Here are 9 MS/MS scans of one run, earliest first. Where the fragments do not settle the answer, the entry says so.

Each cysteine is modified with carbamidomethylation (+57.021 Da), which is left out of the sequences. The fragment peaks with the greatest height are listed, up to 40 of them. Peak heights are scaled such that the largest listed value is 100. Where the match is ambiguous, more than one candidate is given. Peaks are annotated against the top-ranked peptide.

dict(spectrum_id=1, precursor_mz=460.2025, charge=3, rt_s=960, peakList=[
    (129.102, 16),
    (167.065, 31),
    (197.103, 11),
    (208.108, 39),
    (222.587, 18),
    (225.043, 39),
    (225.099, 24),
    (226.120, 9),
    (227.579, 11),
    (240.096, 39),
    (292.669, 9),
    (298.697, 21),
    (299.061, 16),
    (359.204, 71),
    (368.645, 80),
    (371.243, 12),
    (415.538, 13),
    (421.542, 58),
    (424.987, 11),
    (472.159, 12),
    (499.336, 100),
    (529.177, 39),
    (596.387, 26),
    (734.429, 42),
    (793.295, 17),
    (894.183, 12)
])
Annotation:
y4 499.336
y5 596.387
y5++ 298.697
b2 225.099
b4 472.159
b5 529.177
y1-H2O 129.102
b4-H2O++ 227.579
a2 197.103
Call: HSCSGSS(+79.97)PPRVK (0.75); else HSCSGS(+79.97)SPPRVK (0.15)
The fragments leave the site open.

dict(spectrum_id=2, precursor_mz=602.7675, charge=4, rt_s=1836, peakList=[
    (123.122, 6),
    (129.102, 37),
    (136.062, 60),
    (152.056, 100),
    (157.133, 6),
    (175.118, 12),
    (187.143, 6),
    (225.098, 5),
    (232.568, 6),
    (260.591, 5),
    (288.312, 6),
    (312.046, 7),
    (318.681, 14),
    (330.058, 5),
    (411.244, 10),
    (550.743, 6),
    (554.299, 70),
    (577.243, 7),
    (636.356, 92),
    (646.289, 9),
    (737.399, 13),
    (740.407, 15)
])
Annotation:
y1 175.118
y3 411.244
y5 636.356
y5++ 318.681
y6 737.399
b2 225.098
Call: SHS(+79.97)RQAS(+79.97)TDAGTAGALTPQHVR (0.10); else SHSRQAS(+79.97)TDAGT(+79.97)AGALTPQHVR (0.05); else SHS(+79.97)RQASTDAGT(+79.97)AGALTPQHVR (0.05); else SHSRQAS(+79.97)T(+79.97)DAGTAGALTPQHVR (0.05)
The fragments leave the site open.

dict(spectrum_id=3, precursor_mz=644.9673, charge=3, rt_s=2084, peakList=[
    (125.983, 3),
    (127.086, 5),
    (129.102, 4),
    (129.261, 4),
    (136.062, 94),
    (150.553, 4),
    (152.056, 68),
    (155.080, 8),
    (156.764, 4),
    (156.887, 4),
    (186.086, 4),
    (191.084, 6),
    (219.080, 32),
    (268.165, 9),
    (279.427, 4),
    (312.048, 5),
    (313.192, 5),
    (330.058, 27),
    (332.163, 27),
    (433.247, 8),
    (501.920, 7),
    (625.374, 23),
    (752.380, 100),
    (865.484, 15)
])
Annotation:
y5 625.374
y5++ 313.192
b2 219.080
b3 332.163
y1-H2O 129.102
y14-H3PO4++ 752.380
b2-CH4SO 155.080
b3-CH4SO 268.165
a2 191.084
Call: M(+15.99)ALPPQEDATAS(+79.97)PPRQK (0.55); else M(+15.99)ALPPQEDAT(+79.97)ASPPRQK (0.05)
The fragments leave the site open.

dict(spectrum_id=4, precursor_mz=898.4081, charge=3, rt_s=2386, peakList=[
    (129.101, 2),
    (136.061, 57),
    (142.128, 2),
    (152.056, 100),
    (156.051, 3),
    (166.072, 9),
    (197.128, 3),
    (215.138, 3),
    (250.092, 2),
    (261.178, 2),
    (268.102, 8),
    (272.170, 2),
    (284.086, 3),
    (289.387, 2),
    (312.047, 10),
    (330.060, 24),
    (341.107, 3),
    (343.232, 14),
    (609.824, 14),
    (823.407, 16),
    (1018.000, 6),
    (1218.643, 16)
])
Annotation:
y2 272.170
y10 1218.643
y10++ 609.824
y14++ 823.407
a2 215.138
Call: ELQGDGPPSS(+79.97)PTNDPTVKYETQPR (0.45); else ELQGDGPPS(+79.97)SPTNDPTVKYETQPR (0.10)
The fragments leave the site open.

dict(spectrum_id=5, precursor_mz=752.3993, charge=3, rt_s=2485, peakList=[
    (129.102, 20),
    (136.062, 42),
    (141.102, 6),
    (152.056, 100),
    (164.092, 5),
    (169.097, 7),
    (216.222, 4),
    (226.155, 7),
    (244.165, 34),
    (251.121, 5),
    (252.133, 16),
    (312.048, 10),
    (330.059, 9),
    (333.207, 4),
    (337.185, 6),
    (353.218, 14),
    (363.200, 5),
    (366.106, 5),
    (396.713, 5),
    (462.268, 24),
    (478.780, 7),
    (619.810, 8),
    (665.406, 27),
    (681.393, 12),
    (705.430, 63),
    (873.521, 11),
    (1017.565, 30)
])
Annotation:
y2 244.165
y7 705.430
y7++ 353.218
y9 873.521
y12++ 619.810
b7 681.393
b11 1017.565
y1-H2O 129.102
y2-H2O 226.155
y10-H3PO4++ 478.780
internal-PAAP 337.185
internal-PAPP 363.200
internal-PST(+79.97) 366.106
internal-PPPAV 462.268
Call: LKAEPAAPPAAPST(+79.97)PAPPPAVPK (0.75); else LKAEPAAPPAAPS(+79.97)TPAPPPAVPK (0.15)
The fragments leave the site open.

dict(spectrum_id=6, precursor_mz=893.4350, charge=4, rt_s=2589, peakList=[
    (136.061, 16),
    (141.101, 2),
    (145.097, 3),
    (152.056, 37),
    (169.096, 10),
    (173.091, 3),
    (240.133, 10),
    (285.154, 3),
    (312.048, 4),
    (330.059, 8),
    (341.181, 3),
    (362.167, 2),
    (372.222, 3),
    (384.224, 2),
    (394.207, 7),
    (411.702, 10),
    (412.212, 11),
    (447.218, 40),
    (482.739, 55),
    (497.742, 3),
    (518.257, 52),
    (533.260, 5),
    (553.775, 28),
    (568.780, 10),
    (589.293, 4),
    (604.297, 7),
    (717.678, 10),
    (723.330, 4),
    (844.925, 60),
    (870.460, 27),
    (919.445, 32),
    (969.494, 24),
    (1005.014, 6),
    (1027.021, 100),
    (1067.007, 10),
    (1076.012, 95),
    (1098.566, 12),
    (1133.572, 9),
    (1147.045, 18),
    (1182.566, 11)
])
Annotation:
y16++ 919.445
y19++ 1076.012
y19+++ 717.678
y21++ 1147.045
y22++ 1182.566
b2 173.091
b4 341.181
b5 412.212
y16-H3PO4++ 870.460
y19-H3PO4++ 1027.021
y19-H2O++ 1067.007
b5-H2O 394.207
a2 145.097
a5 384.224
internal-AP-CO 141.101
internal-AP 169.096
internal-APA 240.133
internal-AAAA 285.154
Call: TAPAAPAEDAVAAAAAAPSEPSEPSRPS(+79.97)PQPKPRTP (0.20); else TAPAAPAEDAVAAAAAAPSEPSEPSRPSPQPKPRT(+79.97)P (0.20); else TAPAAPAEDAVAAAAAAPSEPS(+79.97)EPSRPSPQPKPRTP (0.10); else TAPAAPAEDAVAAAAAAPSEPSEPS(+79.97)RPSPQPKPRTP (0.05)
The fragments leave the site open.

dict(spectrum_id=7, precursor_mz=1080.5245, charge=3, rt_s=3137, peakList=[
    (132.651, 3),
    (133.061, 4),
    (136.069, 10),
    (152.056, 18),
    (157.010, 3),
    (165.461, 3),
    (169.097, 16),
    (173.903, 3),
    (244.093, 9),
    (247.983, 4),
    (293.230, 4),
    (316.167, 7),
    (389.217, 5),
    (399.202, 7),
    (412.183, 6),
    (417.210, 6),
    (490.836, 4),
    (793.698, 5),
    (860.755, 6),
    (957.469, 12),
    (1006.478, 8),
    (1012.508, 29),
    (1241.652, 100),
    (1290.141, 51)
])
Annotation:
y10 1012.508
y19++ 1006.478
b2 244.093
b4 412.183
y19-H3PO4++ 957.469
y25-H3PO4++ 1241.652
internal-PA 169.097
internal-PAF 316.167
internal-PAFT 417.210
Call: DQPAFTPSGILTPHALGSRNS(+79.97)PGSQVASNPR (0.50); else DQPAFTPSGILTPHALGS(+79.97)RNSPGSQVASNPR (0.10)
The fragments leave the site open.

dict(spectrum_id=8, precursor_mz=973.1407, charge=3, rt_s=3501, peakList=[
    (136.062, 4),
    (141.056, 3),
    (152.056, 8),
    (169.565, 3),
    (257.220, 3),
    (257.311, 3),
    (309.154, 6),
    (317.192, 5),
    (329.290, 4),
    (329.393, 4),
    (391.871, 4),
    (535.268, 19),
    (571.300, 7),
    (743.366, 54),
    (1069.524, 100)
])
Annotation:
y3 317.192
y7 743.366
y10 1069.524
y10++ 535.268
Call: TAPTSTIAPGVVM(+15.99)ASS(+79.97)PALPTQPAEEAAR (0.30); else TAPTS(+79.97)TIAPGVVM(+15.99)ASSPALPTQPAEEAAR (0.10); else TAPTSTIAPGVVM(+15.99)AS(+79.97)SPALPTQPAEEAAR (0.05); else TAPTST(+79.97)IAPGVVM(+15.99)ASSPALPTQPAEEAAR (0.05)
The fragments leave the site open.

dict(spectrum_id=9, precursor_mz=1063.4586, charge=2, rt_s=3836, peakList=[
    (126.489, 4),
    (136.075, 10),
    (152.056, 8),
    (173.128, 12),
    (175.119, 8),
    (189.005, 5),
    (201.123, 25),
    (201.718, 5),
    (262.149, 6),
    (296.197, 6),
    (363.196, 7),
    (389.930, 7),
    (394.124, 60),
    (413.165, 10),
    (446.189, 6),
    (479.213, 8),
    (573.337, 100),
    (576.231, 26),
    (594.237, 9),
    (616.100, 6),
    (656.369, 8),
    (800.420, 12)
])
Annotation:
y1 175.119
y2 262.149
y3 363.196
y5 573.337
b2 201.123
b4 479.213
b5 594.237
y6-H3PO4 656.369
y8-H3PO4 800.420
b5-H2O 576.231
a2 173.128
internal-YDD 394.124
Imm-Y 136.075
Call: SIYDDISS(+79.97)PGLGST(+79.97)PLTSR (0.65); else SIYDDIS(+79.97)SPGLGST(+79.97)PLTSR (0.20); else SIYDDISS(+79.97)PGLGS(+79.97)TPLTSR (0.10)
The fragments leave the site open.

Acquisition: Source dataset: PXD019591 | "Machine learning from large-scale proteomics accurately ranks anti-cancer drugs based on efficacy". Origin (species): Homo sapiens. Sample details: material: cancer cell line. The proteins had been digested by trypsin. The spectra were recorded on Q Exactive Plus.